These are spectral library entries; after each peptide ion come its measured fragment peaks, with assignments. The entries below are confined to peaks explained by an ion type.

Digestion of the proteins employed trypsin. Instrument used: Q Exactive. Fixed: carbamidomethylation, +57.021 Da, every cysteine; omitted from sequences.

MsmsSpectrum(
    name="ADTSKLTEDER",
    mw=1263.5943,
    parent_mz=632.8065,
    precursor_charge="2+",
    peakList={
    977.50: (11.3, "y8"),
    961.46: (1.9, "b9"),
    960.47: (2.0, "y8-NH3"),
    890.46: (30.0, "y7"),
    762.36: (80.6, "y6"),
    745.34: (1.8, "y6-NH3"),
    744.35: (2.5, "y6-H2O"),
    649.28: (49.7, "y5"),
    616.34: (6.5, "b6"),
    598.32: (6.4, "b6-H2O"),
    548.23: (4.1, "y4"),
    539.77: (1.5, "y9^2"),
    430.27: (11.1, "TSKL internal"),
    419.19: (5.5, "y3"),
    357.14: (5.8, "b4-H2O"),
    317.18: (5.5, "TSK internal"),
    304.16: (100.0, "y2"),
    299.17: (1.9, "TSK-H2O internal"),
    288.12: (5.0, "b3"),
    287.13: (5.7, "y2-NH3"),
    286.15: (2.9, "y2-H2O"),
    270.11: (7.6, "b3-H2O"),
    217.08: (3.6, "DT internal"),
    216.13: (19.0, "SK internal"),
    215.14: (1.4, "LT internal"),
    199.07: (2.0, "DT-H2O internal"),
    198.12: (6.4, "SK-H2O internal"),
    189.09: (1.5, "TS internal"),
    187.07: (18.6, "b2"),
    175.12: (46.6, "y1"),
    171.08: (5.8, "TS-H2O internal"),
    161.09: (2.2, "TS-CO internal"),
    159.08: (8.2, "a2"),
    158.09: (11.3, "y1-NH3"),
    112.09: (6.1, "R-NH3 immonium")
}
)
Assignment confidence: 0.99

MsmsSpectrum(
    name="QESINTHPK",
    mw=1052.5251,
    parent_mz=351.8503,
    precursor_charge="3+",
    peakList={
    596.32: (20.2, "y5"),
    579.29: (10.0, "y5-NH3"),
    578.30: (2.1, "y5-H2O"),
    482.27: (5.2, "y4"),
    440.22: (2.9, "b4-H2O"),
    381.23: (4.4, "y3"),
    327.13: (10.6, "b3-H2O"),
    244.17: (40.8, "y2"),
    241.08: (5.4, "b2-NH3"),
    240.10: (10.3, "b2-H2O"),
    226.16: (8.0, "y2-H2O"),
    147.11: (21.6, "y1"),
    130.09: (19.9, "y1-NH3"),
    129.10: (100.0, "y1-H2O"),
    110.07: (43.6, "H immonium"),
    102.06: (8.1, "E immonium"),
    101.11: (3.2, "K immonium"),
    101.07: (3.5, "a1")
}
)
Assignment confidence: 0.99

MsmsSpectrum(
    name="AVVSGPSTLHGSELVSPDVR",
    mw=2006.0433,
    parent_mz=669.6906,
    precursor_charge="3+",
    peakList={
    1737.89: (21.1, "y17"),
    1593.82: (4.2, "y15"),
    1308.70: (6.5, "y12"),
    1195.61: (53.1, "y11"),
    1058.55: (57.3, "y10"),
    1001.53: (9.8, "y9"),
    914.49: (3.9, "y8"),
    825.92: (5.1, "y16^2"),
    785.45: (7.1, "y7"),
    672.37: (6.6, "y6"),
    573.30: (18.7, "y5"),
    486.27: (7.3, "y4"),
    469.24: (4.5, "y4-NH3"),
    274.19: (100.0, "y2"),
    270.18: (5.5, "b3"),
    251.15: (3.8, "LH internal"),
    242.11: (3.8, "SGP internal"),
    224.10: (4.3, "SGP-H2O internal"),
    213.09: (4.1, "PD internal"),
    195.09: (4.6, "HG internal"),
    187.11: (8.7, "VS internal"),
    185.09: (11.8, "PS internal"),
    175.12: (21.6, "y1"),
    171.11: (60.7, "b2"),
    167.08: (4.4, "PS-H2O internal"),
    159.11: (4.1, "VS-CO internal"),
    155.08: (3.5, "GP internal"),
    143.12: (84.0, "a2"),
    110.07: (16.2, "H immonium")
}
)
Assignment confidence: 0.99

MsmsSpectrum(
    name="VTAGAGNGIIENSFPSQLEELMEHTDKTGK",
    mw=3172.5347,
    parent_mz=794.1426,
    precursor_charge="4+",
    peakList={
    1842.90: (77.4, "y16"),
    1640.77: (16.8, "y14-H2O"),
    1417.66: (20.5, "y12"),
    1288.61: (17.0, "y11"),
    1166.57: (8.1, "b13-H2O"),
    1160.56: (6.8, "y20^2"),
    1159.59: (6.3, "y10"),
    1046.49: (7.3, "y9"),
    921.96: (7.2, "y16^2"),
    915.44: (9.5, "y8"),
    912.95: (5.5, "y16-H2O^2"),
    873.42: (19.0, "y15^2"),
    786.41: (30.0, "y7"),
    741.40: (9.8, "b9"),
    724.36: (12.9, "b9-NH3"),
    649.35: (15.8, "y6"),
    628.30: (14.5, "b8"),
    610.29: (4.7, "b8-H2O"),
    555.28: (6.8, "PSQLE internal"),
    548.30: (5.5, "y5"),
    433.28: (9.5, "y4"),
    426.23: (6.0, "PSQL internal"),
    400.22: (5.5, "b5"),
    313.15: (19.6, "PSQ internal"),
    311.17: (5.5, "b4-H2O"),
    305.18: (22.9, "y3"),
    295.14: (24.2, "PSQ-H2O internal"),
    254.15: (7.4, "b3-H2O"),
    244.09: (6.3, "EN internal"),
    243.13: (17.9, "IE internal"),
    230.11: (5.8, "TAG internal"),
    226.08: (14.6, "EN-H2O internal"),
    216.10: (12.6, "SQ internal"),
    215.14: (8.5, "IE-CO internal"),
    204.13: (10.6, "y2"),
    201.12: (27.0, "b2"),
    183.11: (18.0, "b2-H2O"),
    173.13: (37.3, "a2"),
    147.11: (10.6, "y1"),
    130.09: (5.0, "y1-NH3"),
    120.08: (100.0, "F immonium"),
    110.07: (5.5, "H immonium"),
    101.07: (22.4, "Q immonium")
}
)
Assignment confidence: 0.99